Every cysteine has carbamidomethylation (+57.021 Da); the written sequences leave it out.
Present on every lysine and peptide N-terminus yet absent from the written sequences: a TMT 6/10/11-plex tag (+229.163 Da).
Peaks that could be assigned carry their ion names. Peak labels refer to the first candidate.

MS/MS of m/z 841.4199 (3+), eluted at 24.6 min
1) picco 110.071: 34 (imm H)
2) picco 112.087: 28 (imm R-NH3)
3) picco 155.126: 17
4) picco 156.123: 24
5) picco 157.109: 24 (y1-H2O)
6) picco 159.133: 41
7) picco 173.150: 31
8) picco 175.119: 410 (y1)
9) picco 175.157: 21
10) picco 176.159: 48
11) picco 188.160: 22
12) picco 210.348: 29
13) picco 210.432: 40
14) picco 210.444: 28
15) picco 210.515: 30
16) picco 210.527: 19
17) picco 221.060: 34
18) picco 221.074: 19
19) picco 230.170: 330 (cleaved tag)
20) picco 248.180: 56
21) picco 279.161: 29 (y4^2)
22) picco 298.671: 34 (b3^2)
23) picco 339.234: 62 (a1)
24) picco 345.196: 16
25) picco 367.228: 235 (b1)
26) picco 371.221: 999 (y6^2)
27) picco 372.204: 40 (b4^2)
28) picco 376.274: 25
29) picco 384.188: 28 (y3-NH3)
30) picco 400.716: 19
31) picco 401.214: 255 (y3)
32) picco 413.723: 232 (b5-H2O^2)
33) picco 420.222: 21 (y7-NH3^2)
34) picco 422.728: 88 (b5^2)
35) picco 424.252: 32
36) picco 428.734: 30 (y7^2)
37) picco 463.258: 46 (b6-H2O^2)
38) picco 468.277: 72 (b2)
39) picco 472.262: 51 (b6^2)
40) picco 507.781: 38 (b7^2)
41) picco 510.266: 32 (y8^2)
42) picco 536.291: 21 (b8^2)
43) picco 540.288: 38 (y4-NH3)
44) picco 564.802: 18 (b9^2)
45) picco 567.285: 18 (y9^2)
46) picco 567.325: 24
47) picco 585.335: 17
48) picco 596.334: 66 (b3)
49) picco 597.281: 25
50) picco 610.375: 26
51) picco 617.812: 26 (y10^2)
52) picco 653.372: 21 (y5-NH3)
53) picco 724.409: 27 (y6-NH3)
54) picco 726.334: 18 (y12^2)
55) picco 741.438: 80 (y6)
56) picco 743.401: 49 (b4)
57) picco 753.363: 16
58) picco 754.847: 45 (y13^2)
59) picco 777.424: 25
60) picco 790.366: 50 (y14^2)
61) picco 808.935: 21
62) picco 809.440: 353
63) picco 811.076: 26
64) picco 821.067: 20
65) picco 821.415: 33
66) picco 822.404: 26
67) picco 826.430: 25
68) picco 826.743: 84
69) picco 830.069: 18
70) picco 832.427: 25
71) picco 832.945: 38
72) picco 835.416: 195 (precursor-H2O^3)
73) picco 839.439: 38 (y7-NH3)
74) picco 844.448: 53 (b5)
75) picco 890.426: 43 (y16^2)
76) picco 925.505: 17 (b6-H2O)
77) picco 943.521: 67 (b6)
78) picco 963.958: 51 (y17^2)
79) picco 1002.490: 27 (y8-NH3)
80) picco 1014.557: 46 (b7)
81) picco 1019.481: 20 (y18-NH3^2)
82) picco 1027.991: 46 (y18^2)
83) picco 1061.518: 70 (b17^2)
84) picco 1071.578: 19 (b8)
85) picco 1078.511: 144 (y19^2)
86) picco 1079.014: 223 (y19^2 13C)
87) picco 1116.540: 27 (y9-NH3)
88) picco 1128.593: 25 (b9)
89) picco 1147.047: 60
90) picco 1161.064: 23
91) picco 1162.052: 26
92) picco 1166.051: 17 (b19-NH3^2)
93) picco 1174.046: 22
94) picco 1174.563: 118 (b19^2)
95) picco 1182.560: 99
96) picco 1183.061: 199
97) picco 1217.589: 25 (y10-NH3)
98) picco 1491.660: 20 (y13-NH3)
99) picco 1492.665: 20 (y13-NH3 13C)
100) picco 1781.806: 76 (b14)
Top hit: HTQFTVAGGCTNYDALRPER, 99%
PTMs: only the fixed ones; Molecular formula: C105[13C]4H169N32[15N]O34S; Intensity explained: 74%; Cleavages seen: 17 of 19; Source protein: Periplasmic [NiFe] hydrogenase large subunit (DQK91_07035, A0A6P1ZIP9); Protein positions: 222-241; Taxon: Oceanidesulfovibrio marinus; Stretches of unproven order: A15-L16, P18-E19

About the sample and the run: Organism(s): Oceanidesulfovibrio marinus. Sample conditions: run type: fraction series; strain: CS1; material: cells. The digest was prepared with trypsin. Instrument: Q Exactive Plus; fragmentation: HCD.